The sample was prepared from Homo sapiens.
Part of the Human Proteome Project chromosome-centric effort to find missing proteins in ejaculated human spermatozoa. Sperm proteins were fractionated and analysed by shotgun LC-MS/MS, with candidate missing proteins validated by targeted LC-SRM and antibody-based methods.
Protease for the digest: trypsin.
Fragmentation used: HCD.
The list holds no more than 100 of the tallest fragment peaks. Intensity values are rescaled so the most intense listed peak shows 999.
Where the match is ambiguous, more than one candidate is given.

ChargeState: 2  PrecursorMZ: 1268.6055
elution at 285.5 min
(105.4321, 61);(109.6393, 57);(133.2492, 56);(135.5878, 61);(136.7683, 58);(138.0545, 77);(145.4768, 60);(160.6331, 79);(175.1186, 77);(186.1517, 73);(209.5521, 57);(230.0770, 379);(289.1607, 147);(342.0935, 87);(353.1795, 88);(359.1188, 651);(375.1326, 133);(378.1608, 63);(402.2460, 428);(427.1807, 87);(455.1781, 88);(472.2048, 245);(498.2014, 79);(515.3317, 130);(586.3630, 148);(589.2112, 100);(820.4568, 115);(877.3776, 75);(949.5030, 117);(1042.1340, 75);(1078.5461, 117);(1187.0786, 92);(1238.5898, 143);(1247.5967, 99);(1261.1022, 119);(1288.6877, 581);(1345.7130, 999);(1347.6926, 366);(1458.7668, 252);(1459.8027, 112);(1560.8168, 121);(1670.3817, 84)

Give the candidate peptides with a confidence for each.
1. DNEIQMDMTLGPIEEAYAILNR (near certain, 99%)

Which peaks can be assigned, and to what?
y1 +R = 175.1186; y2 +N = 289.1607; y3 +L = 402.2460; y4 +I = 515.3317; y5 +A = 586.3630; y7 +AY = 820.4568; y8 +E = 949.5030; y9 +E = 1078.5461; y11 +PI = 1288.6877; y12 +G = 1345.7130; y13 +L = 1458.7668; b2 +DN = 230.0770; b3 +E = 359.1188; b4 +I = 472.2048; b3-NH3 = 342.0935; b4-NH3 = 455.1781; int(QMD) = 375.1326

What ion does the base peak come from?
m/z: 1345.7130 | Ion: y12 | Description: the last 12 residues (GPIEEAYAILNR), charge 1+

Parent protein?
Dynein axonemal heavy chain 8 (DNAH8, Q96JB1), residues 1131 to 1152.